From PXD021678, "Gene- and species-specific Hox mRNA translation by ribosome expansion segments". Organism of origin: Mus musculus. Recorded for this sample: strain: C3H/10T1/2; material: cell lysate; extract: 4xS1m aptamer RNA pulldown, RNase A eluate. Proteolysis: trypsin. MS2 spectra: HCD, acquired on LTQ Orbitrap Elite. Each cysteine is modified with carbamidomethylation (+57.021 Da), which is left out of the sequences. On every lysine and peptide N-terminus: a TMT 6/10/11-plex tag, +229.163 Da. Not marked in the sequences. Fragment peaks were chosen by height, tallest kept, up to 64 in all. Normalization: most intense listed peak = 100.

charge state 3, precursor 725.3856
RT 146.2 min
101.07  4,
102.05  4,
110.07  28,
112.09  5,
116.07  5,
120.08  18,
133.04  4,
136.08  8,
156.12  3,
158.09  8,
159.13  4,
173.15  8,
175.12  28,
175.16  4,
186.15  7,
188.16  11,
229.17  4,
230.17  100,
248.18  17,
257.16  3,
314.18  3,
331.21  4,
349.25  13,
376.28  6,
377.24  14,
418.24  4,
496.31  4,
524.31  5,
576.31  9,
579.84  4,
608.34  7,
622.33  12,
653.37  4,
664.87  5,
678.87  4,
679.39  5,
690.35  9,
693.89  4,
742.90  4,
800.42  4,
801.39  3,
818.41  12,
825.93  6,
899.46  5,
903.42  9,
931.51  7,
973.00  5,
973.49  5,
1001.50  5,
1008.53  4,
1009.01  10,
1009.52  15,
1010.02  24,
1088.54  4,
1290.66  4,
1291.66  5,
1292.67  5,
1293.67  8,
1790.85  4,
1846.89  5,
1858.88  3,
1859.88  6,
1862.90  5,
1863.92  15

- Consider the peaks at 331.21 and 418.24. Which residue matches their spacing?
  The match is serine (S): gap 87.03, residue mass 87.03.

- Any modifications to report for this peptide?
  The answer is no.

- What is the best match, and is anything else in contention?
  FFSDCKIQNGTSGVR - 99%

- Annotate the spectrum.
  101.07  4 imm. Q,
102.05  4 n/a,
110.07  28 n/a,
112.09  5 imm. R-NH3,
116.07  5 n/a,
120.08  18 imm. F,
133.04  4 imm. C(cam),
136.08  8 n/a,
156.12  3 n/a,
158.09  8 y1-NH3,
159.13  4 n/a,
173.15  8 n/a,
175.12  28 y1,
175.16  4 n/a,
186.15  7 n/a,
188.16  11 n/a,
229.17  4 n/a,
230.17  100 whole tag,
248.18  17 n/a,
257.16  3 y2-NH3,
314.18  3 y3-NH3,
331.21  4 y3,
349.25  13 a1,
376.28  6 n/a,
377.24  14 b1,
418.24  4 y4,
496.31  4 a2,
524.31  5 b2,
576.31  9 y6,
579.84  4 n/a,
608.34  7 n/a,
622.33  12 b6++,
653.37  4 n/a,
664.87  5 n/a,
678.87  4 b7++,
679.39  5 n/a,
690.35  9 y7,
693.89  4 n/a,
742.90  4 b8++,
800.42  4 n/a,
801.39  3 y8-NH3,
818.41  12 y8,
825.93  6 y13++,
899.46  5 y14++,
903.42  9 n/a,
931.51  7 y9,
973.00  5 n/a,
973.49  5 n/a,
1001.50  5 n/a,
1008.53  4 n/a,
1009.01  10 n/a,
1009.52  15 n/a,
1010.02  24 n/a,
1088.54  4 n/a,
1290.66  4 n/a,
1291.66  5 n/a,
1292.67  5 n/a,
1293.67  8 n/a,
1790.85  4 n/a,
1846.89  5 n/a,
1858.88  3 n/a,
1859.88  6 n/a,
1862.90  5 n/a,
1863.92  15 n/a

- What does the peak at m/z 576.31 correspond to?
  m/z: 576.31 | Ion: y6 | Description: the last 6 residues (GTSGVR), charge 1+